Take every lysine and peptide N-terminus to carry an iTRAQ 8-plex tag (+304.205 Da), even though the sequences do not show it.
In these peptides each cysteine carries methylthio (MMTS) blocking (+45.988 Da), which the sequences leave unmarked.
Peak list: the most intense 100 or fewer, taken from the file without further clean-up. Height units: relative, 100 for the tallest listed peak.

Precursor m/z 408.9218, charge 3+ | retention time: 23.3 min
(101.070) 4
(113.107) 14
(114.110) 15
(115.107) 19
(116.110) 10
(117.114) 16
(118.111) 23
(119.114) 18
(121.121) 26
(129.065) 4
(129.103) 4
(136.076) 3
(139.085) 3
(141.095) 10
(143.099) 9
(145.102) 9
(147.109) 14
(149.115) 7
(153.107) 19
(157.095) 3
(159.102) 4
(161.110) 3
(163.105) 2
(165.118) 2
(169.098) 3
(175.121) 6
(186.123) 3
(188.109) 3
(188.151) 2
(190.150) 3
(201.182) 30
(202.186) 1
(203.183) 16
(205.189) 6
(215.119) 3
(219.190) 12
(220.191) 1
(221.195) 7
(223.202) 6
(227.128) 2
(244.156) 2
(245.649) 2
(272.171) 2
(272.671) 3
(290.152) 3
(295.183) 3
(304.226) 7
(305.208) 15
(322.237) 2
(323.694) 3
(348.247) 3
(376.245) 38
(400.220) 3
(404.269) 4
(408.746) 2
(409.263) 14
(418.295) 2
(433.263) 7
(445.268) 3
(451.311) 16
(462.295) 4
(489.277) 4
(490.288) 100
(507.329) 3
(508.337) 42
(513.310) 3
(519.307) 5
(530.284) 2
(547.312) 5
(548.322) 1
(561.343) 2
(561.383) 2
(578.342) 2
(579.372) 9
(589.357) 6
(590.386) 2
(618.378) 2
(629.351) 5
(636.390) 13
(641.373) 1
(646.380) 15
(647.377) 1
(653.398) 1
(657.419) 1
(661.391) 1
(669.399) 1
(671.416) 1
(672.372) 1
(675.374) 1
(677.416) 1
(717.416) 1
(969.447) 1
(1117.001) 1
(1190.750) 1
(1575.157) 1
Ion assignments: 101.070 internal GA-28, 113.107 tag reporter, 114.110 tag reporter, 115.107 tag reporter, 116.110 tag reporter, 117.114 tag reporter, 118.111 tag reporter, 119.114 tag reporter, 121.121 tag reporter, 129.065 internal GA, 129.103 internal VG-28, 157.095 internal VG, 305.208 whole tag, 348.247 a1, 376.245 b1, 451.311 y1, 462.295 a2, 490.288 b2, 508.337 y2, 579.372 y3, 589.357 b3, 618.378 y4-18, 629.351 b4-17, 636.390 y4, 646.380 b4, 717.416 b5
Possible peptides:
  ANVGAGK, very strong
Modifications: only the fixed ones | Molecular formula: C39[13C]14H93N15[15N]2O15 | Theoretical neutral mass: 1223.7447 Da | Mass error: -1.0 ppm | Matched intensity: 59% | Backbone bonds with an ion: 6 of 6 | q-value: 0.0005 | From protein: Small ribosomal subunit protein eS24 (RPS24, P62847) | Species: Homo sapiens | Observed mass: 1223.744 Da

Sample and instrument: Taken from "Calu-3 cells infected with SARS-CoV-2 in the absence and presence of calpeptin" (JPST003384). Sample source (organism): Homo sapiens. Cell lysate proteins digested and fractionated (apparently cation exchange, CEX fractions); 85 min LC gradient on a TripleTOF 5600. Experimental condition: strain: Calu-3; material: cells. The peptides result from digestion with trypsin. The spectra were recorded on TripleTOF 5600.